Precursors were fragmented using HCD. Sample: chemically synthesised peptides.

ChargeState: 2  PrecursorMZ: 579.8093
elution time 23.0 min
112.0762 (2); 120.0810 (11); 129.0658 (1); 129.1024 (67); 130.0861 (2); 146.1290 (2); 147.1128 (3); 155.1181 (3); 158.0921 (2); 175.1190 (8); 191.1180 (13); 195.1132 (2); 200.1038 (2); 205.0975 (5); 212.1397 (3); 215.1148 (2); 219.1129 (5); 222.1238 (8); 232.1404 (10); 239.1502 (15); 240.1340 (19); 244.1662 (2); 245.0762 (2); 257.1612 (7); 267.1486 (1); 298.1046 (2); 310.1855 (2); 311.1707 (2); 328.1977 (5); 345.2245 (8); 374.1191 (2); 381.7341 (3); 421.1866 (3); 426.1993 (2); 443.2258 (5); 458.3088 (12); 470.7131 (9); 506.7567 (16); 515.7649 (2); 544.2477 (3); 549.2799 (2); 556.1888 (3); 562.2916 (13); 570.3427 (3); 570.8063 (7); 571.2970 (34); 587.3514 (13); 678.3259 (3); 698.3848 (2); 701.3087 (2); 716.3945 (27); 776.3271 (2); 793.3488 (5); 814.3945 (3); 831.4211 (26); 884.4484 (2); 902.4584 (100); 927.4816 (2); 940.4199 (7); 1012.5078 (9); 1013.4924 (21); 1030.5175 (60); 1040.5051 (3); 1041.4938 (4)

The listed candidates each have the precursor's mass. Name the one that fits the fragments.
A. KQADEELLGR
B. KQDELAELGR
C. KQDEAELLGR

KQADEELLGR, option A.

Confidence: 0.99
Peak labels: y1 175.1190 | y2 232.1404 | y3 345.2245 | y4 458.3088 | y5 587.3514 | y6 716.3945 | y7 831.4211 | y8 902.4584 | y9 1030.5175 | y9++ 515.7649 | b2 257.1612 | b3 328.1977 | b4 443.2258 | b6 701.3087 | b7 814.3945 | b8 927.4816 | y1-NH3 158.0921 | y2-NH3 215.1148 | y6-H2O 698.3848 | y8-H2O 884.4484 | y9-H2O 1012.5078 | y9-NH3 1013.4924 | y9-H2O++ 506.7567 | b2-H2O 239.1502 | b2-NH3 240.1340 | b3-H2O 310.1855 | b3-NH3 311.1707 | b4-NH3 426.1993 | parent-H2O++ 570.8063 | parent-NH3++ 571.2970 | int(QA) 200.1038 | int(DE) 245.0762 | int(DEE) 374.1191